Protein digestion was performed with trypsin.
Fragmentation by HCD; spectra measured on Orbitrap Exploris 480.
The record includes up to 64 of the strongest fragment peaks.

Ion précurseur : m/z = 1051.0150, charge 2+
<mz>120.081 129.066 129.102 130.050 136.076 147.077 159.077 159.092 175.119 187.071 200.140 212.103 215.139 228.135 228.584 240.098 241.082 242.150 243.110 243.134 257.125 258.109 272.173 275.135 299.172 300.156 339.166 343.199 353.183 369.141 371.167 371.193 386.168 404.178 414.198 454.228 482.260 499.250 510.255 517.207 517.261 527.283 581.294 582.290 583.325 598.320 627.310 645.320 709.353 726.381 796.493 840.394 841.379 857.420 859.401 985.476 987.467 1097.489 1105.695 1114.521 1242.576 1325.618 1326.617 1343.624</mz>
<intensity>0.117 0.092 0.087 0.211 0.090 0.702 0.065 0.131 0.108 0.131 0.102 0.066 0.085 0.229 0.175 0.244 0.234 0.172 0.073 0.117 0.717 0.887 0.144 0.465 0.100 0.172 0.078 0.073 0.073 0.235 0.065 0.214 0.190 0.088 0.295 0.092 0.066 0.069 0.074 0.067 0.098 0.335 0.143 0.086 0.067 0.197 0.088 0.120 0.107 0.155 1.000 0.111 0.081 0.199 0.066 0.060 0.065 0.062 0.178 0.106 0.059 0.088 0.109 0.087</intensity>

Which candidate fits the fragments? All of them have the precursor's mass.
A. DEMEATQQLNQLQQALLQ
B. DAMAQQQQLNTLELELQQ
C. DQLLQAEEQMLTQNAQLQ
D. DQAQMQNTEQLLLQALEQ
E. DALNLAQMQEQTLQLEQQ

Best fit: E

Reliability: almost certain, 99%
Identified fragments: 129.066 is y1-H2O, 130.050 is y1-NH3, 147.077 is y1, 159.077 is a2, 187.071 is b2, 200.140 is internal-LN-CO, 215.139 is internal-TL, 228.135 is internal-LN, 242.150 is internal-LQ, 243.134 is internal-LE, 257.125 is y2-H2O, 258.109 is y2-NH3, 275.135 is y2, 299.172 is internal-ALN, 300.156 is b3, 343.199 is internal-QTL, 353.183 is internal-QLE-H2O, 371.193 is internal-QLE, 386.168 is y3-H2O, 404.178 is y3, 414.198 is b4, 499.250 is y4-H2O, 510.255 is b5-NH3, 517.207 is internal-QMQE, 517.261 is y4, 527.283 is b5, 581.294 is b6-NH3, 598.320 is b6, 627.310 is y5-H2O, 645.320 is y5, 709.353 is b7-NH3, 726.381 is b7, 840.394 is b8-NH3, 857.420 is b8, 985.476 is b9, 1097.489 is b10-NH3, 1114.521 is b10, 1242.576 is b11, 1325.618 is b12-H2O, 1326.617 is b12-H2O isotope, 1343.624 is b12